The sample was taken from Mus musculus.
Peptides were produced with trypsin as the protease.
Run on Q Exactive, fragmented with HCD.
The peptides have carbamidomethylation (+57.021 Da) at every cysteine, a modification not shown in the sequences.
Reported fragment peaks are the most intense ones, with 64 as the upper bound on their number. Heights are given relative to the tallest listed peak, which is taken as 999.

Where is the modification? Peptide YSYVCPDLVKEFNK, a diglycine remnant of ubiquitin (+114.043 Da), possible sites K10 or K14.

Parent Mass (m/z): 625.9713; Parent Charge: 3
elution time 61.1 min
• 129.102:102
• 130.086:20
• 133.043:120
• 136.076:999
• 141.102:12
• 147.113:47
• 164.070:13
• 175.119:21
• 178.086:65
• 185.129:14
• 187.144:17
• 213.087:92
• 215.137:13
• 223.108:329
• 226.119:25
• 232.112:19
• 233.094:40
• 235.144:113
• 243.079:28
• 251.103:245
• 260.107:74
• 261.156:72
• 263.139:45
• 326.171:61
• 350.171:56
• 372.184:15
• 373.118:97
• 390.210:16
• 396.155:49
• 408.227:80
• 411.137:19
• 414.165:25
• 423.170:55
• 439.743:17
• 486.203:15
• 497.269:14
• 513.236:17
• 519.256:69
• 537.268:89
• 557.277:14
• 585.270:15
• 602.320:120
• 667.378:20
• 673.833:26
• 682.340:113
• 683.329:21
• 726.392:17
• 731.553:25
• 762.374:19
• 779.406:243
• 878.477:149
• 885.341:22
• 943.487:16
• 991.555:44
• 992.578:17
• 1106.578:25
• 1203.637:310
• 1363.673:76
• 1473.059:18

The ion evidence from y1 at 147.113, y3 at 408.227 and y4 at 537.268 matches a modified K10 and not a modification on K14. The modification resides on K10; written in full, YSYVCPDLVK[GG]EFNK.

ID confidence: 0.99
Peak labels: y1-18 129.102, y1-17 130.086, imm(C(cam)) 133.043, imm(Y) 136.076, y1 147.113, int(PD) 213.087, a2 223.108, int(VC-28) 232.112, b2-18 233.094, int(YV-28) 235.144, b2 251.103, int(VC) 260.107, y2 261.156, int(YV) 263.139, int(PDL) 326.171, int(SYV) 350.171, int(CPD) 373.118, y5^2 390.210, b3-18 396.155, y3 408.227, b3 414.165, int(YVC) 423.170, y6^2 439.743, int(CPDL) 486.203, b4 513.236, y4-18 519.256, y4 537.268, y9^2 602.320, int(PDLVK[GG]) 667.378, y10-17^2 673.833, y10^2 682.340, y5-17 762.374, y5 779.406, y6 878.477, b7 885.341, y7 991.555, y8 1106.578, y9 1203.637, y10 1363.673